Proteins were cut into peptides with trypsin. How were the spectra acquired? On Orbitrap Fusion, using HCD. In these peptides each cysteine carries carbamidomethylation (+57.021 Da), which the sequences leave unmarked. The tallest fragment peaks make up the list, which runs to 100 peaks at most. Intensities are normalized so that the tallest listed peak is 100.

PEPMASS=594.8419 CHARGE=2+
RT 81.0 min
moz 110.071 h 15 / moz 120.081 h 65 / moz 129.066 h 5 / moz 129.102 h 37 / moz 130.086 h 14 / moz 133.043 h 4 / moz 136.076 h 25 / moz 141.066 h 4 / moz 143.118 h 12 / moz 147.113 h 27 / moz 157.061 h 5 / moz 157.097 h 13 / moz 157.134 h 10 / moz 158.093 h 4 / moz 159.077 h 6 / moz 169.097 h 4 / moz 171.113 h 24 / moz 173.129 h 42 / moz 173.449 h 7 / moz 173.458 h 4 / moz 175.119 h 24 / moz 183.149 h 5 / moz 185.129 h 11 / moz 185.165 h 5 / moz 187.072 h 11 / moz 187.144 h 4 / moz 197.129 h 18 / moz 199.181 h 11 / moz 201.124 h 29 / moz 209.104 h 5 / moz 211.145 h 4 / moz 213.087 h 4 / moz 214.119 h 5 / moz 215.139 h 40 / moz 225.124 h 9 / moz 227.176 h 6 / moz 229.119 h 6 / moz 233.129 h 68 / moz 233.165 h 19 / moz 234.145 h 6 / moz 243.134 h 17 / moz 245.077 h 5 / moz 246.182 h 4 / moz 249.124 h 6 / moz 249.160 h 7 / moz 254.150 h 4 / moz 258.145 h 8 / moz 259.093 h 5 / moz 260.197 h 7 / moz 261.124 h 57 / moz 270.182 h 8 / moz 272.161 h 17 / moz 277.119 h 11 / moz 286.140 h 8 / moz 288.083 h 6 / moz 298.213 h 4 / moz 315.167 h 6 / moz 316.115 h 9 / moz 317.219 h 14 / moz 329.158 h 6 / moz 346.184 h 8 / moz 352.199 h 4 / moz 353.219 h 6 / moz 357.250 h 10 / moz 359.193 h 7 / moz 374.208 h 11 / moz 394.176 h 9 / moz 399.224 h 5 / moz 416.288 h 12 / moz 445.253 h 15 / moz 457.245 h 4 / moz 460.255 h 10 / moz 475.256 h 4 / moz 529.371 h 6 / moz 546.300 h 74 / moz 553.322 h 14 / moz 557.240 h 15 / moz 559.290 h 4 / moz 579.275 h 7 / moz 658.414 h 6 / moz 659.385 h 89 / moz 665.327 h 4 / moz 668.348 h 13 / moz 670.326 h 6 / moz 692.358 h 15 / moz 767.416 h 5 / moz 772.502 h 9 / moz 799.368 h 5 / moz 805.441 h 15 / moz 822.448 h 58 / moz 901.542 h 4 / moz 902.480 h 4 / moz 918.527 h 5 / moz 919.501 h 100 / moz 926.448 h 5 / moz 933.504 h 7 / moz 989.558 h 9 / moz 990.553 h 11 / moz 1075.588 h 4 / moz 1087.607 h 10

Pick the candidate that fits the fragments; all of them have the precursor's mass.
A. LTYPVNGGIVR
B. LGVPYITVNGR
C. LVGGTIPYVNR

The answer is B.

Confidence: firm
Annotated peaks:
136.076 → immonium Y
143.118 → a2
158.093 → y1-NH3
171.113 → b2
175.119 → y1
254.150 → int. GVP
270.182 → b3
315.167 → int. TVN
329.158 → y3-NH3
346.184 → y3
374.208 → int. PYI
445.253 → y4
460.255 → y8^2
475.256 → int. PYIT
546.300 → y5
659.385 → y6
822.448 → y7
902.480 → y8-NH3
919.501 → y8
1075.588 → y10